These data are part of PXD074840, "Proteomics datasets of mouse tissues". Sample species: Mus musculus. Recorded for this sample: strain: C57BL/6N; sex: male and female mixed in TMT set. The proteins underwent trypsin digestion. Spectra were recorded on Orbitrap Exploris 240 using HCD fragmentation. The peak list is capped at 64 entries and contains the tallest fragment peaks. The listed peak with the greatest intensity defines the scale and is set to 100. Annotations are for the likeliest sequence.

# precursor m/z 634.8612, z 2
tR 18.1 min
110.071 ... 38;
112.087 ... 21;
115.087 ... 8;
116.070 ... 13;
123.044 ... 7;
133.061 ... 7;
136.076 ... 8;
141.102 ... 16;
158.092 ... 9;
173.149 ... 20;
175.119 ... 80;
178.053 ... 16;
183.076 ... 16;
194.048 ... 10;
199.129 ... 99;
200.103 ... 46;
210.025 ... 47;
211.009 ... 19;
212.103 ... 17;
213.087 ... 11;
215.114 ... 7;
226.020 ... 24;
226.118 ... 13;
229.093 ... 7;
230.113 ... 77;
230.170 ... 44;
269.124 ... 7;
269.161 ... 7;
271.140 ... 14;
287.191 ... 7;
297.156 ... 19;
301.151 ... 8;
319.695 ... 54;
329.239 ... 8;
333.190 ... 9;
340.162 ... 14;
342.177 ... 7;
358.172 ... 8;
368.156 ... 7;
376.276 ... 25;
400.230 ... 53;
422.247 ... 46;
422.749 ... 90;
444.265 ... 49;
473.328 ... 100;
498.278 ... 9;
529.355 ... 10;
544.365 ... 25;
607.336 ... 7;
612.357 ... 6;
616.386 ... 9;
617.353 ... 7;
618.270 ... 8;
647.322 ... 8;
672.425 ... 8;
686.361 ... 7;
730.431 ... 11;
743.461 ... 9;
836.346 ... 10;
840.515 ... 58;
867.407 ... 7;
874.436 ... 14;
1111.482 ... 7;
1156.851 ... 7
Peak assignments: y1 +K[TMT6plex] (376.28), y2 +P (473.33), y3 +A (544.37), y4 +Q (672.43), y5 +A (743.46), y6 +P (840.52), b2 +AQ (200.10), b3 +A (271.14), b4 +S (358.17), b2-NH3 (183.08), b4-H2O (340.16), int. ASA-H2O (212.10), int. ASA (230.11), int. PAQ (297.16), intact tag (230.17)
Assignment: AQASAPAQAPK[TMT6plex]
Est. probability: 0.99
Competing matches: none
Calculated mass: 1267.7087 Da
Cleavages seen: 9 of 10
From protein: Large ribosomal subunit protein eL29 (Rpl29, P47915)
Protein positions: 135-145
Taxon: Mus musculus
Order not fixed by the main ion series: A1-Q2